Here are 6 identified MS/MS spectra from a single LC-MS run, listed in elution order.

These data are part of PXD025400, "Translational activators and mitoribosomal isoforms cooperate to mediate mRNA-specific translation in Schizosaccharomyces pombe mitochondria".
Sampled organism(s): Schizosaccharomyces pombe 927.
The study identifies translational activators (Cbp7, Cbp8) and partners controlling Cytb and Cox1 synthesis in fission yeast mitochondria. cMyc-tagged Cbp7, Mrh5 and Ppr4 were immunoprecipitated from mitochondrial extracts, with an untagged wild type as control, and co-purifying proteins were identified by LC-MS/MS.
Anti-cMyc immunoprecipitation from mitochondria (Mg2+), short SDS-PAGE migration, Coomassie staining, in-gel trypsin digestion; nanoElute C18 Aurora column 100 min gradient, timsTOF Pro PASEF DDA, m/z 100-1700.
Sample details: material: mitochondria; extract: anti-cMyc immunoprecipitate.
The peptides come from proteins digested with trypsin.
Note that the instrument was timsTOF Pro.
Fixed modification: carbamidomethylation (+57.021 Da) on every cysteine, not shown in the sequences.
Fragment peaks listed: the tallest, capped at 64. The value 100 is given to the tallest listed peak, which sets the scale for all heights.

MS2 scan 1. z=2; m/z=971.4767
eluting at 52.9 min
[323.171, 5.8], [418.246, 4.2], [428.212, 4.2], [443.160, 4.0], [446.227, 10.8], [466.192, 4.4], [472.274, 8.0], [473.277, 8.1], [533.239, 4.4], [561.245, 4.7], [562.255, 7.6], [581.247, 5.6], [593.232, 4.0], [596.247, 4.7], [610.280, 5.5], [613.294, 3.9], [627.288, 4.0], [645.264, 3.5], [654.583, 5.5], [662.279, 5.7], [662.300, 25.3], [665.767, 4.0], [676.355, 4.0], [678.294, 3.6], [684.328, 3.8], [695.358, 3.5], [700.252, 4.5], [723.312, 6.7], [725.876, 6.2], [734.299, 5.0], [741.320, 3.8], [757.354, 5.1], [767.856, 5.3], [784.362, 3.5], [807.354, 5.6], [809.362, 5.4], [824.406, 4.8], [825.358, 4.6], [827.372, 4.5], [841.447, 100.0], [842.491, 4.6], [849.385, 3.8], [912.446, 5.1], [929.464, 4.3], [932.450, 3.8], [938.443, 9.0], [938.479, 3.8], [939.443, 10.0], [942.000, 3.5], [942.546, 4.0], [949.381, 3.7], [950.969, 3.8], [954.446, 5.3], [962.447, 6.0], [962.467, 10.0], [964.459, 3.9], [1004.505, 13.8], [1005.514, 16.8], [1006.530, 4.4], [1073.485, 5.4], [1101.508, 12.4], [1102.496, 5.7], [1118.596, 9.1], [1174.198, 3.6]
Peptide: SKTEDTYLYPANSPEVK
Confidence in the match: 99%
Formula: C86H132N20O31
Calculated monoisotopic mass: 1940.9367 Da
Matched intensity: 52%
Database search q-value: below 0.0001
Precursor neutral mass: 1940.939 Da
Peak identities:
mz,ion
428.212,b(4)-H2O
446.227,b(4)
472.274,y(4)
561.245,b(5)
645.264,b(6)-NH3
662.300,b(6)
784.362,b(14)^2
807.354,b(7)-H2O
824.406,y(8)-NH3
825.358,b(7)
841.447,y(8)
938.443,b(8)
939.443,b(8) iso1
962.467,precursor-H2O^2
1004.505,y(9)
1005.514,y(9) iso1
1101.508,b(9)

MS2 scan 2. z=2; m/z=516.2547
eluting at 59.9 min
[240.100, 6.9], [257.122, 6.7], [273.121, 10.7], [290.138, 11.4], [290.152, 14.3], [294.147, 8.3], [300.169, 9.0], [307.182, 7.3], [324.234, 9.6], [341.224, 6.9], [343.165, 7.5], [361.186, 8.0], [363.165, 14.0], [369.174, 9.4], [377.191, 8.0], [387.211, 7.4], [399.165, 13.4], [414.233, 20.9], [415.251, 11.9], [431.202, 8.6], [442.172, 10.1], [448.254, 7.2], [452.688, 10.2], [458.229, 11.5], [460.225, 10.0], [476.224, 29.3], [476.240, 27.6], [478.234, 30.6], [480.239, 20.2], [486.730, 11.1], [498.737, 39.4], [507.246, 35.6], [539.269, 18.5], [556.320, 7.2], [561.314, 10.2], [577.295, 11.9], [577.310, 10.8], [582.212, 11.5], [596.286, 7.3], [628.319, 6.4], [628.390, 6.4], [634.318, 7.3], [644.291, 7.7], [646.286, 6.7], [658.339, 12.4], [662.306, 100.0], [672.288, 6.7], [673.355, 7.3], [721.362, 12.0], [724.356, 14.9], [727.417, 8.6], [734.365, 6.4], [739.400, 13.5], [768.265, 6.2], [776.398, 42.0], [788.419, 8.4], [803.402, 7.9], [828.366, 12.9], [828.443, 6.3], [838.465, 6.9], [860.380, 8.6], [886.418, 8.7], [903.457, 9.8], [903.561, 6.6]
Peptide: QQIWWDR
Confidence in the match: 95%
Formula: C48H66N14O12
Calculated monoisotopic mass: 1030.4985 Da
Matched intensity: 29%
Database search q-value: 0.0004
Precursor neutral mass: 1030.495 Da
Peak identities:
mz,ion
240.100,b(2)-NH3
257.122,b(2)
273.121,y(2)-NH3
476.224,y(3)
507.246,precursor-H2O^2
539.269,b(4)-NH3
644.291,y(4)-H2O
662.306,y(4)
724.356,b(5)-H2O
886.418,y(6)-NH3
903.457,y(6)

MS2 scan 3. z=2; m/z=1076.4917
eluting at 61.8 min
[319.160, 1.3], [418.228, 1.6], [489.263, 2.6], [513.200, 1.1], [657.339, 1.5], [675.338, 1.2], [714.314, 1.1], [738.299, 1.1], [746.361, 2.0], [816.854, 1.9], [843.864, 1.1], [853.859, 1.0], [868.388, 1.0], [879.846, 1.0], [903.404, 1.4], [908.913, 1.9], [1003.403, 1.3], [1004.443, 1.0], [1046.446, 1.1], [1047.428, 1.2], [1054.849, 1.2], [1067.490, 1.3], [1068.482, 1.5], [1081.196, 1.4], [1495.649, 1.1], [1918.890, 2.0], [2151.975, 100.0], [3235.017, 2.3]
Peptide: YATLAHNCDNVFADAAVDGK
Confidence in the match: 90%
Formula: C92H138N26O32S
Calculated monoisotopic mass: 2150.9691 Da
Matched intensity: 86%
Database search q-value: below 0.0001
Precursor neutral mass: 2150.969 Da
Peak identities:
mz,ion
319.160,y(3)
418.228,y(4)
489.263,y(5)
657.339,b(6)
675.338,y(7)
746.361,y(8)
816.854,y(15)^2
843.864,y(16)-NH3^2
908.913,y(17)^2
1046.446,b(9)
1067.490,precursor-H2O^2
1495.649,y(14)
2151.975,precursor

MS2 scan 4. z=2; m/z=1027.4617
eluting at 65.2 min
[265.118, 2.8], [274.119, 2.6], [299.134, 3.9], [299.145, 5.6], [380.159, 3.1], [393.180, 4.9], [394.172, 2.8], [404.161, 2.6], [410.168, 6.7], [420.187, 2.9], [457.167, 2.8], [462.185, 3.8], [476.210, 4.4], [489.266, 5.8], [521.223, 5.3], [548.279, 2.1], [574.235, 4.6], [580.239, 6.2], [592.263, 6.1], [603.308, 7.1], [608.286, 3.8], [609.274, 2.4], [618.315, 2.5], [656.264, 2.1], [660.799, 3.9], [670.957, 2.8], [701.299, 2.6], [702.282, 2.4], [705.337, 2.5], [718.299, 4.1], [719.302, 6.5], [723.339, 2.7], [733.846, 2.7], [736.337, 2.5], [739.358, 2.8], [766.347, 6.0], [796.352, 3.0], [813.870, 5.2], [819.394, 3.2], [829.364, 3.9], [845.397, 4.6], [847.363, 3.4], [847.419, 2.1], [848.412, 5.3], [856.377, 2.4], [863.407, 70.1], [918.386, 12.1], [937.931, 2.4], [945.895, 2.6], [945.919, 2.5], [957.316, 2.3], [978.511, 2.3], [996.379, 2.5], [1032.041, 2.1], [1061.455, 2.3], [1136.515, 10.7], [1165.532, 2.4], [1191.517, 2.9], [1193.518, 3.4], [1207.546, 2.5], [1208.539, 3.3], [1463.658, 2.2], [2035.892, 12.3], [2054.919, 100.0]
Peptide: YYTYQQACIPYDGFHK
Confidence in the match: 98%
Formula: C96H128N22O27S
Calculated monoisotopic mass: 2052.9040 Da
Matched intensity: 40%
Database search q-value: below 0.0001
Precursor neutral mass: 2052.909 Da
Peak identities:
mz,ion
299.134,a(2)
410.168,b(3)-H2O
420.187,int. YQQ
580.239,int. PYDGF
701.299,b(5)-H2O
702.282,b(5)-NH3
719.302,b(5)
723.339,y(12)-H2O^2
766.347,y(6)
813.870,y(13)^2
829.364,b(6)-H2O
845.397,y(7)-H2O
847.363,b(6)
863.407,y(7)
918.386,b(7)
945.895,b(15)-NH3^2
945.919,y(15)^2
1136.515,y(9)
1191.517,b(9)
1207.546,y(10)
1208.539,y(10) iso1
1463.658,y(12)

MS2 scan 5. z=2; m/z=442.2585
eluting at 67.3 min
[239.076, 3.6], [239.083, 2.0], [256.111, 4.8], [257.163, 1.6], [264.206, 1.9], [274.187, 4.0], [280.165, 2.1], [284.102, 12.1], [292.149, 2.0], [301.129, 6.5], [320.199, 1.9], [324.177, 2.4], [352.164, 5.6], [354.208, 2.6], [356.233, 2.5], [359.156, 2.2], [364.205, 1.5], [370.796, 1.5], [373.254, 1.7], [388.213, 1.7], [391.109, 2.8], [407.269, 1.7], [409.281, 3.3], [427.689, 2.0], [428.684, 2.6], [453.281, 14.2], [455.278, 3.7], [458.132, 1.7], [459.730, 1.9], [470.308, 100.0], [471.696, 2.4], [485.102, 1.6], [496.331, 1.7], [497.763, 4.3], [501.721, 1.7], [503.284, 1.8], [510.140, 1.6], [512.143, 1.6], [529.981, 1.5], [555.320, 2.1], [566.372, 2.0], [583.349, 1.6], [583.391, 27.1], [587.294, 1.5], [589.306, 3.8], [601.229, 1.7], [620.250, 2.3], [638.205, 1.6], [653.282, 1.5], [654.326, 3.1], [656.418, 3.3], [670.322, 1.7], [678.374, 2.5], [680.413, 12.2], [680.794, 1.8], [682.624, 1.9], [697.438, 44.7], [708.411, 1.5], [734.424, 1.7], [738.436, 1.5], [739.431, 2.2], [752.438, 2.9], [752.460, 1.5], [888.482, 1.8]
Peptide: WNIPVVR
Confidence in the match: 99%
Formula: C42H66N12O9
Calculated monoisotopic mass: 882.5076 Da
Matched intensity: 66%
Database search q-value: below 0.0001
Precursor neutral mass: 882.502 Da
Peak identities:
mz,ion
257.163,y(2)-NH3
274.187,y(2)
284.102,b(2)-NH3
301.129,b(2)
356.233,y(3)-NH3
373.254,y(3)
409.281,int. IPVV
453.281,y(4)-NH3
470.308,y(4)
583.391,y(5)
680.413,y(6)-NH3
697.438,y(6)

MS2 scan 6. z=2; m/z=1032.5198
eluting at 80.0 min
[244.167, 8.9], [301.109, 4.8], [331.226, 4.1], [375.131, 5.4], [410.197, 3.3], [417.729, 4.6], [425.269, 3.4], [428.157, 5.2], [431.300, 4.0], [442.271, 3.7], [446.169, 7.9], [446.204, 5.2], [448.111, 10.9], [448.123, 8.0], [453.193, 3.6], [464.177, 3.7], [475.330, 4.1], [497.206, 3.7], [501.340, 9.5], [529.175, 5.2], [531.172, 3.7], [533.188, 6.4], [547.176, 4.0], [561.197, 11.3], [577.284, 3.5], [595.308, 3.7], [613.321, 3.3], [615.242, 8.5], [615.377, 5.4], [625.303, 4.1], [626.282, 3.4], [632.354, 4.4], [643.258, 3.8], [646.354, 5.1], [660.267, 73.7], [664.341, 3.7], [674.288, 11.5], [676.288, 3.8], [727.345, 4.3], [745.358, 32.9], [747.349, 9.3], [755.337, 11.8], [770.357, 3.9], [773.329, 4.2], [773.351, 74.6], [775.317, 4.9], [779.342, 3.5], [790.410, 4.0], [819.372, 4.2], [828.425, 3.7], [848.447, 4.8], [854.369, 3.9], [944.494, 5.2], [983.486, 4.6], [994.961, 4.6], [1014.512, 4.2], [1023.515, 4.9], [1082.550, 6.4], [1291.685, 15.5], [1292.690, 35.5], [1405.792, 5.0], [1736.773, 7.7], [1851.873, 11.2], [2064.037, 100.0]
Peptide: IVDCGDIPLTSYDNAVAIK
Confidence in the match: 90%
Formula: C90H146N22O31S
Calculated monoisotopic mass: 2063.0245 Da
Matched intensity: 58%
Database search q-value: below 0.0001
Precursor neutral mass: 2063.025 Da
Peak identities:
mz,ion
375.131,int. VDC
446.169,int. CGDI
448.111,int. DCGD
464.177,int. YDNA
501.340,y(5)
615.377,y(6)
646.354,y(12)^2
660.267,b(6)
745.358,a(7)
755.337,b(7)-H2O
773.351,b(7)
983.486,b(9)
1023.515,precursor-H2O^2
1291.685,y(12)
1851.873,y(17)
2064.037,precursor